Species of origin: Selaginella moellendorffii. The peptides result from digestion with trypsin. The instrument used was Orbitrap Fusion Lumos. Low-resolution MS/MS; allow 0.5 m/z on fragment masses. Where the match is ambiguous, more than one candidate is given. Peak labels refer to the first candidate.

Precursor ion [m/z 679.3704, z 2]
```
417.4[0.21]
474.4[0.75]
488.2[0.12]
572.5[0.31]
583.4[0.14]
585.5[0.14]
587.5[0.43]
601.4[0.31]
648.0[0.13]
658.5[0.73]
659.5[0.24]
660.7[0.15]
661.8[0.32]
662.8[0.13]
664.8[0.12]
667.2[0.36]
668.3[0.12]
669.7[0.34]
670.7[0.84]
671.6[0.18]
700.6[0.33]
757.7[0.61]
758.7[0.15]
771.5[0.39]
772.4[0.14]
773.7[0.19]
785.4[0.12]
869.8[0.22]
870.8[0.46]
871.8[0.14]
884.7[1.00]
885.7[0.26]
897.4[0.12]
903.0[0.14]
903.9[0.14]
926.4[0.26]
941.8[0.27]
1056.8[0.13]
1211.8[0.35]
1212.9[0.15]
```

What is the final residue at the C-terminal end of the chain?
It is lysine (K).

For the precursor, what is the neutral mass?
Neutral mass = 2 × (m/z − 1.00728) = 1356.726 Da.

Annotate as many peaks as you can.
417.4 [y4], 474.4 [y5], 572.5 [y12²⁺], 583.4 [b6-H2O], 587.5 [y6], 601.4 [b6], 658.5 [y7], 659.5 [y7 13C], 670.7 [parent-H2O²⁺], 700.6 [b7], 757.7 [y8], 758.7 [y8 13C], 771.5 [b8], 772.4 [b8 13C], 870.8 [y9], 871.8 [y9 13C], 884.7 [b9], 885.7 [b9 13C], 941.8 [b10], 1056.8 [y11], 1211.8 [b13], 1212.9 [b13 13C]

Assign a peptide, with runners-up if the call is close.
DVSGEIVAIGNGVK
Posterior probability: 99%
Close rivals: none

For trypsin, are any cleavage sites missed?
Count: 0.